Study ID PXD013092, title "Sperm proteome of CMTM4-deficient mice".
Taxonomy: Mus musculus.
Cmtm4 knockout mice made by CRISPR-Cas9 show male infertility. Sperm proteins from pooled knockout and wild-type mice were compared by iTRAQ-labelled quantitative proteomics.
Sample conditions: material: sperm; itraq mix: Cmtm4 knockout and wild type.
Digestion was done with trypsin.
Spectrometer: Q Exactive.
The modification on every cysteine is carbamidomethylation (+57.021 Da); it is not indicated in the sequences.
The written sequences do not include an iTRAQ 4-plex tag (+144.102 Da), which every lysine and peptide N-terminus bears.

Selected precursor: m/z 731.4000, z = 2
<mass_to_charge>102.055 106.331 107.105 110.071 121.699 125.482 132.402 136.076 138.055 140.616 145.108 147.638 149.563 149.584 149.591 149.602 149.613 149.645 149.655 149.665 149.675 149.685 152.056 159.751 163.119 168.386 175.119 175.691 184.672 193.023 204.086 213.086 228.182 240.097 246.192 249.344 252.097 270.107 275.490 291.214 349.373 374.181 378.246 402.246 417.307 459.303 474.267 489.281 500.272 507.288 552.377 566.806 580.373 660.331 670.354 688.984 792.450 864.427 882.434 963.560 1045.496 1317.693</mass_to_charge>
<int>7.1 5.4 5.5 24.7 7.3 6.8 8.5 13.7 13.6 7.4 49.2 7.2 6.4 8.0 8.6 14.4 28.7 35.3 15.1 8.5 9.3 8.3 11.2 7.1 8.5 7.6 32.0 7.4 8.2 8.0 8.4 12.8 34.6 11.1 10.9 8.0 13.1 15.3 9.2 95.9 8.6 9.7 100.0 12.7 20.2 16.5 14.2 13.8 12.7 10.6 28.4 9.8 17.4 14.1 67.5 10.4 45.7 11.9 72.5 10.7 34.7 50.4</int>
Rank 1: KYPDYESK
Reliability: 0.99
Modifications: only the fixed ones; Chemical formula: C59[13C]9H104N13[15N]3O19; Monoisotopic mass: 1460.7877 Da; Mass error: -1.5 ppm; Intensity explained: 50%; Protein match: Hypoxia up-regulated protein 1 (Hyou1, Q9JKR6); Position in protein: 530-537; Measured neutral mass: 1460.785 Da
Assigned peaks: imm E (102.055), imm Y (136.076), intact tag (145.108), int(PD) (213.086), y1+ (291.214), y2+ (378.246), b1+ (417.307), y3-H2O+ (489.281), y3+ (507.288), a2+ (552.377), b2+ (580.373), y4+ (670.354), b4+ (792.450), y6-H2O+ (864.427), y6+ (882.434), y7+ (1045.496)